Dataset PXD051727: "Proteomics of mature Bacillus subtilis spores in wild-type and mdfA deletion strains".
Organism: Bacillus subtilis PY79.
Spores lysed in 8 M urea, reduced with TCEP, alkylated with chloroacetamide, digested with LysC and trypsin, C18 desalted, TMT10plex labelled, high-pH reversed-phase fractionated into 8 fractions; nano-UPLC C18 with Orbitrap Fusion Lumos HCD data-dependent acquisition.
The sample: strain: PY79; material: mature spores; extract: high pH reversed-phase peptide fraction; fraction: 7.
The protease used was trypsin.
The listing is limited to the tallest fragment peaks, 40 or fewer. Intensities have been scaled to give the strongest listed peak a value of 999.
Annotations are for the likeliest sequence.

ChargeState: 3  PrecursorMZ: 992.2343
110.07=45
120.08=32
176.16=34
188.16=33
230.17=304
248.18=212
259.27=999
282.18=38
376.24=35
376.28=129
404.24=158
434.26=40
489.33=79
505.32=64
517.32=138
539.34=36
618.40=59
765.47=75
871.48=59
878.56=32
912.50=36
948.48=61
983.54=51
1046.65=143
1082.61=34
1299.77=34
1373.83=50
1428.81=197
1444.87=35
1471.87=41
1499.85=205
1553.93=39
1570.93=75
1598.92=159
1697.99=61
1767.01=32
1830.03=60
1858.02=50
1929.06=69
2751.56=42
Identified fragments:
- y1 +K(+229.16), 376.28
- y2 +E, 505.32
- y3 +L, 618.40
- y4 +F, 765.47
- y5 +L, 878.56
- y7 +PA, 1046.65
- b2 +(+229.16)-SS, 404.24
- b3 +I, 517.32
- b7, 871.48
- b9 +K(+229.16)A, 1299.77
- b10 +E, 1428.81
- b11 +A, 1499.85
- b12 +V, 1598.92
- b13 +V, 1697.99
- b14 +C(+57.02), 1858.02
- b15 +A, 1929.06
- a2, 376.24
- a3, 489.33
- a11, 1471.87
- a12, 1570.93
- a14, 1830.03
- internal IPA, 282.18
- immonium F, 120.08
- tag ion, 230.17
Suggested sequence: (+229.16)-SSIPAADK(+229.16)AEAVVC(+57.02)APALFLEK(+229.16) (confidence 0.99)
PTMs: a TMT 6/10/11-plex tag on the N-terminus, a TMT 6/10/11-plex tag on K8, carbamidomethylation on C14 and a TMT 6/10/11-plex tag on K22 | Chemical formula: C126[13C]12H227N28[15N]3O38S | Calculated monoisotopic mass: 2973.6818 Da | Share of listed intensity explained: 56% | Taxon: Bacillus subtilis | Neutral mass: 2973.681 Da